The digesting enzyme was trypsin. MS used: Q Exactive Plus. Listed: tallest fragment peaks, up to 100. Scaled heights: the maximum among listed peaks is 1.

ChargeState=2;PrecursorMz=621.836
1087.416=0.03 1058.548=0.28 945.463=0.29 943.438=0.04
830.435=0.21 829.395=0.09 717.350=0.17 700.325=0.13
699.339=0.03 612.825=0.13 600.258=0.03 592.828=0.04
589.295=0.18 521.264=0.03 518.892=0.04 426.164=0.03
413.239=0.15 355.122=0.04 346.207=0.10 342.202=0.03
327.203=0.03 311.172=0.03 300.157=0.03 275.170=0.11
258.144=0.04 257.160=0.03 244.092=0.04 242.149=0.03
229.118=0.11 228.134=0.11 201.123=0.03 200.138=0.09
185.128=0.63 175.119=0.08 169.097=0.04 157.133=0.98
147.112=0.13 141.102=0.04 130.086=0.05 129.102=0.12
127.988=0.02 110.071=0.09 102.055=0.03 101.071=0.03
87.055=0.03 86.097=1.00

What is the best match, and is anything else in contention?
AILDIQNEAQK
Est. probability: 99%

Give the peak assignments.
147.112,y1+ +K
275.170,y2+ +Q
346.207,y3+ +A
589.295,y5+ +NE
717.350,y6+ +Q
830.435,y7+ +I
945.463,y8+ +D
1058.548,y9+ +L
185.128,b2+ +AI
413.239,b4+ +LD
129.102,y1-H2O+
130.086,y1-NH3+
257.160,y2-H2O+
258.144,y2-NH3+
699.339,y6-H2O+
700.325,y6-NH3+
521.264,y9-NH3++
157.133,a2+
612.825,parent-H2O++
201.123,int. LD-CO
229.118,int. LD
242.149,int. IQ
244.092,int. NE
342.202,int. ILD
86.097,Imm-L/I
87.055,Imm-N
101.071,Imm-Q
102.055,Imm-E

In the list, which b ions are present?
b2 and b4.

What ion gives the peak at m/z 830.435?
That peak, m/z 830.435, is y7+: the last 7 residues (IQNEAQK), charge 1+.